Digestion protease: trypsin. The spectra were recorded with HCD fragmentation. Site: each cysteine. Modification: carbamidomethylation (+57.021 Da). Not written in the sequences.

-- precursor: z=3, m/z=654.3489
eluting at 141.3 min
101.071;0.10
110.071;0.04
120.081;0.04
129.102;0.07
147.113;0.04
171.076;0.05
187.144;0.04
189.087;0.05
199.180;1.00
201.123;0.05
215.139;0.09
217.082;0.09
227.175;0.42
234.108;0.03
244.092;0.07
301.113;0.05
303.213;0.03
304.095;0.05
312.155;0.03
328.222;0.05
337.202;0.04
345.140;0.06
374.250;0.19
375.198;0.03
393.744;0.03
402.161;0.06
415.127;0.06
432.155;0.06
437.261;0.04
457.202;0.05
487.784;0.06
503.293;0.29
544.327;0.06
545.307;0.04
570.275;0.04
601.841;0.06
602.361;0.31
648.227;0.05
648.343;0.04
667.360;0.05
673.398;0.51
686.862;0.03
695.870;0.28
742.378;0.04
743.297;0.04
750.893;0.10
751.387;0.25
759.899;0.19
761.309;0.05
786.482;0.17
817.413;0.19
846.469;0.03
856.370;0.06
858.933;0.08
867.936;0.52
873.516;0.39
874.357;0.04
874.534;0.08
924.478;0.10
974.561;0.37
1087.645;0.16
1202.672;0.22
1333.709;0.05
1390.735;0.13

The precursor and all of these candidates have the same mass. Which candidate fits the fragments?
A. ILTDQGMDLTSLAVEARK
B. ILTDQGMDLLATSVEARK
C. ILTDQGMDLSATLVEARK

A (ILTDQGMDLTSLAVEARK).

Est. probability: 99%
Peak annotations: 199.180 -> a2+; 867.936 -> y16++; 673.398 -> y6+; 227.175 -> b2+; 873.516 -> y8+; 974.561 -> y9+; 602.361 -> y5+; 503.293 -> y4+; 695.870 -> y13++; 751.387 -> y14-NH3++; 1202.672 -> y11+; 374.250 -> y3+; 817.413 -> y15++; 759.899 -> y14++; 786.482 -> y7+; 1087.645 -> y10+; 1390.735 -> y13+; 101.071 -> Imm-Q; 924.478 -> y17++; 750.893 -> y14-H2O++; 215.139 -> LT internal; 217.082 -> TD internal; 858.933 -> y16-H2O++; 129.102 -> y1-H2O+; 244.092 -> DQ internal; 345.140 -> TDQ internal; 487.784 -> y9++; 402.161 -> TDQG internal; 601.841 -> y11++; 544.327 -> y10++; 432.155 -> DQGM internal; 301.113 -> DQG internal; 189.087 -> TS internal; 304.095 -> GMD internal; 667.360 -> y12++; 171.076 -> TS-H2O internal; 1333.709 -> y12+; 328.222 -> b3+; 201.123 -> SL internal; 147.113 -> y1+; 437.261 -> y8++; 187.144 -> LT-CO internal; 337.202 -> y6++; 648.343 -> p-H2O+++; 686.862 -> y13-H2O++; 303.213 -> y2+; 393.744 -> y7++